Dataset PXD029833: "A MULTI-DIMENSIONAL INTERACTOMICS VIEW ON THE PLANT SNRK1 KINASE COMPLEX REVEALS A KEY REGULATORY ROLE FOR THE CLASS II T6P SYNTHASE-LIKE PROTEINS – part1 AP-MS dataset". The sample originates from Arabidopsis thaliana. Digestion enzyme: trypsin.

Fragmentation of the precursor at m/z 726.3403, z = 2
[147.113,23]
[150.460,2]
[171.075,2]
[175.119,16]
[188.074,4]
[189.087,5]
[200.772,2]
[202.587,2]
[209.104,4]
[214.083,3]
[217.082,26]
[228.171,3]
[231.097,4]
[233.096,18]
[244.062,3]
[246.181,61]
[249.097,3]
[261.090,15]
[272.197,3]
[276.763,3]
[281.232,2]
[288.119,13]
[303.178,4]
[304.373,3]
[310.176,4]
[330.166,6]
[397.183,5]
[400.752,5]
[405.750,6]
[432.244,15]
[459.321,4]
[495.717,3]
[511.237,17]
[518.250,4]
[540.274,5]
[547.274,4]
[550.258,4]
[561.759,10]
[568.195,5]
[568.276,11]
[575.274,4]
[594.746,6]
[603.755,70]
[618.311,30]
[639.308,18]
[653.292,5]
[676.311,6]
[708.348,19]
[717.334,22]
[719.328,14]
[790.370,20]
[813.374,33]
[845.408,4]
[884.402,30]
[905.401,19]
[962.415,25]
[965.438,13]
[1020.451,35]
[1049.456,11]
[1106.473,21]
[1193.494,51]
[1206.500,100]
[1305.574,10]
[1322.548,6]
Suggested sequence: SELTHAHEDADVK
Conf.: near certain
Also possible: none close
Calculated mass: 1450.6688 Da | Mass error: -1.9 ppm | Explained intensity: 64% | Observed mass: 1450.666 Da
Fragment matches: 147.113: y1 | 189.087: a2 | 209.104: internal HA | 217.082: b2 | 228.171: y2-H2O | 246.181: y2 | 330.166: b3 | 432.244: y4 | 511.237: y9++ | 540.274: a5 | 547.274: y5 | 550.258: b5-H2O | 561.759: y10++ | 568.276: b5 | 594.746: b11-H2O++ | 603.755: b11++ | 618.311: y11++ | 639.308: b6 | 653.292: b12++ | 676.311: y6 | 717.334: precursor-H2O++ | 813.374: y7 | 884.402: y8 | 905.401: b8 | 1020.451: b9 | 1206.500: b11 | 1305.574: b12